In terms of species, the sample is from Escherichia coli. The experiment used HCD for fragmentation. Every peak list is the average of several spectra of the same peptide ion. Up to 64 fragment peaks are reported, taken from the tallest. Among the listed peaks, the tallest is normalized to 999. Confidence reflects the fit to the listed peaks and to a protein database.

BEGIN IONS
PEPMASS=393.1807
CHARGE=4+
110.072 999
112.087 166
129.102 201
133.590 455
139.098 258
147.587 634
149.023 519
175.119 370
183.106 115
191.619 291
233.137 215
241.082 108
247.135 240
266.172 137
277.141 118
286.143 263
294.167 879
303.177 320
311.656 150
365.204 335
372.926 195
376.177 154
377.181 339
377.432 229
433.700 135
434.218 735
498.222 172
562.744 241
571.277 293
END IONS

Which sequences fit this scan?
RHAQEEM[Oxidation]THMQR [0.99]

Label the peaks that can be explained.
- imm(H), 110.072
- imm(R-NH3), 112.087
- b2++, 147.587
- y1, 175.119
- b3++, 183.106
- b4++, 247.135
- a2, 266.172
- b2-NH3, 277.141
- y4++, 286.143
- b2, 294.167
- y2, 303.177
- b5++, 311.656
- b3, 365.204
- b6++, 376.177
- p-CH4SO++++, 377.181
- p-CH4SO++++ iso1, 377.432
- y3, 434.218
- y4, 571.277